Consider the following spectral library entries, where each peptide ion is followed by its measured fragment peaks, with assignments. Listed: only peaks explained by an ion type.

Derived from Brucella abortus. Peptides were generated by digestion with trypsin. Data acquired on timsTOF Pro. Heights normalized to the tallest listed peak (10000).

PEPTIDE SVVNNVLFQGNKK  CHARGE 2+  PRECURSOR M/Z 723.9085
328.164	193 = int VNN
400.219	240 = b4
446.273	651 = y4
496.251	484 = b5-H2O
514.267	362 = b5
557.305	355 = y5-NH3
574.333	463 = y5
581.322	915 = y10 2+
585.339	311 = a6
595.321	400 = b6-H2O
596.301	235 = b6-NH3
613.332	915 = b6
704.372	219 = y6-NH3
709.393	237 = b7-NH3
721.403	1362 = y6
726.419	197 = b7
817.465	306 = y7-NH3
834.486	2649 = y7
933.558	685 = y8
1047.596	492 = y9
1144.617	244 = y10-NH3
1161.638	595 = y10
1243.676	725 = y11-NH3
1260.712	4583 = y11
1446.807	10000 = p
Assignment confidence: very strong

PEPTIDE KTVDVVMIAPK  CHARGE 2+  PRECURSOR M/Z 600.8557
298.178	1226 = y3-NH3
329.222	852 = b3
444.251	1136 = b4
543.318	2806 = b5
591.850	1936 = p-H2O 2+
592.332	1350 = p-NH3 2+
624.376	870 = b6-H2O
642.381	1864 = b6
658.397	3002 = y6
757.470	1385 = y7
773.431	1261 = b7
872.489	5187 = y8
886.506	3409 = b8
939.542	1279 = b9-H2O
957.537	8612 = b9
971.563	10000 = y9
1072.610	2646 = y10
Assignment confidence: very strong

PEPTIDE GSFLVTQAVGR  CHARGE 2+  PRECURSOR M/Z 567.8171
215.117	285 = y2-NH3
274.119	1299 = b3-H2O
292.129	1396 = b3
301.149	300 = int TQA
331.213	397 = y3
377.221	270 = a4
402.243	326 = y4
405.217	1011 = b4
486.274	576 = b5-H2O
504.286	940 = b5
530.300	1539 = y5
558.805	251 = p-H2O 2+
605.326	330 = b6
613.333	262 = y6-H2O
631.353	10000 = y6
712.412	273 = y7-H2O
715.372	322 = b7-H2O
730.421	8276 = y7
843.507	2617 = y8
Assignment confidence: very strong